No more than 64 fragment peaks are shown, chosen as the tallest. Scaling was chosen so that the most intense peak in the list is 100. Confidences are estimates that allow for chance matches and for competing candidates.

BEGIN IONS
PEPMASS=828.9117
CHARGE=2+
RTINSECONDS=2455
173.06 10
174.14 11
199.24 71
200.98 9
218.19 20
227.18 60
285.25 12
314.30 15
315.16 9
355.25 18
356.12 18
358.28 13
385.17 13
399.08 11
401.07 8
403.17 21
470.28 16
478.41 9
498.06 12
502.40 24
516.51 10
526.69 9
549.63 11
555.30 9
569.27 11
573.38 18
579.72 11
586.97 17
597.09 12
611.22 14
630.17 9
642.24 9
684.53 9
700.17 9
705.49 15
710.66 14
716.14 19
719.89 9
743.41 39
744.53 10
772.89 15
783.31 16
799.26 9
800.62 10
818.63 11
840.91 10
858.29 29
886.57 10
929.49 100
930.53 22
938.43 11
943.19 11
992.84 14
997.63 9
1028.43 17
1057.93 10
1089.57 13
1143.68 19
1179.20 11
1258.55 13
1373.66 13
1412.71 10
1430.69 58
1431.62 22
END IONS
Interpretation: LLGDDDVADGLAFHAK, probability 0.99
Modified residues: none; Elemental formula: C73H113N19O25; Share of listed intensity explained: 51%; Bond coverage: 11 of 15; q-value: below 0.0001; Source protein: WD repeat-containing protein 62 (WDR62, O43379); Observed mass: 1655.809 Da; Order not fixed by the main ion series: D6-V7, G10-L11, A15-K16
Peak labels:
y2	218.19
y3	355.25
y4	502.40
y5	573.38
y7	743.41
y9	929.49
y11	1143.68
y12	1258.55
y13	1373.66
y14	1430.69
y14^2	716.14
b2	227.18
b8	799.26
y5-H2O	555.30
y14-H2O	1412.71
b6-H2O	611.22
a2	199.24
y7 M+1	744.53
y9 M+1	930.53
y14 M+1	1431.62

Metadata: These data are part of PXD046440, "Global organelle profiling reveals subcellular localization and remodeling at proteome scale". The study's record names Homo sapiens and Human coronavirus OC43. The study maps the subcellular location of human proteins by immuno-capture of organelles and subcellular structures from HEK293 cells carrying CRISPR-introduced endogenous tags, followed by mass spectrometry. It also profiles how protein localization changes after infection with coronavirus OC43. A centrifugation-based nuclear/organelle/cytosol fractionation complements the immunoprecipitations. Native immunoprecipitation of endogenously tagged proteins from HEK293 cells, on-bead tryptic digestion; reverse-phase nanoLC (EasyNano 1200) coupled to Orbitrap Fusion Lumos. Conditions of this sample: strain: HEK293; material: cells. The digest was prepared with trypsin. Fragmentation was carried out by HCD, with Orbitrap Fusion Lumos as the instrument. Fragment masses are of low resolution, good to about 0.5 m/z.